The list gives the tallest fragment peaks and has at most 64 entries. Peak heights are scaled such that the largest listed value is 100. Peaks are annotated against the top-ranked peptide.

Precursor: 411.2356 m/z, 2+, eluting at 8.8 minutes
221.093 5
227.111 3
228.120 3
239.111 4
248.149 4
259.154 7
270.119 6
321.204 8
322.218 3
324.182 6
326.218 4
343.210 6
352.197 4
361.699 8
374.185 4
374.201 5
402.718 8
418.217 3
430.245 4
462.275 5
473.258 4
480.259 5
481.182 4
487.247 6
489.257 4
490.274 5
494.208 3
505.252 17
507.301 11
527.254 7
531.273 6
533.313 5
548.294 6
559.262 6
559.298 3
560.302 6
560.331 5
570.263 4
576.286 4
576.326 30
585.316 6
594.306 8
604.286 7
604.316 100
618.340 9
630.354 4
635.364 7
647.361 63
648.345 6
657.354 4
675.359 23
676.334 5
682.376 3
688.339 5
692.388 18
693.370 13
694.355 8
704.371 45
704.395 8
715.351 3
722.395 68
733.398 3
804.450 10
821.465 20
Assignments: [(343.210, "b3+"), (361.699, "y6++"), (402.718, "p-NH3++"), (418.217, "int. RFN"), (489.257, "int. RFNA"), (490.274, "b4+"), (505.252, "int. SRFN"), (576.326, "a5+"), (604.316, "b5+"), (618.340, "y5-NH3+"), (635.364, "y5+"), (647.361, "a6+"), (657.354, "b6-H2O+"), (675.359, "b6+"), (722.395, "y6+"), (821.465, "p+")]
Matches:
* VSRFNAK: firm
Formula: C36H60N12O10; Calculated monoisotopic mass: 820.4555 Da; Precursor mass error: +1.4 ppm; Bonds covered: 6 of 6; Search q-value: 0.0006; From protein: Large ribosomal subunit protein bL31 (rpmE, B8H4M5); Residues: 61-67; Observed mass: 820.457 Da; Residues the ladder does not order: none

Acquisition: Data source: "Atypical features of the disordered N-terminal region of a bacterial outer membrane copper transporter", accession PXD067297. The sample under study is from Caulobacter vibrioides NA1000. Sample details: strain: NA1000; medium: PYE. Proteins were cut into peptides with trypsin. The instrument in this experiment was timsTOF Pro.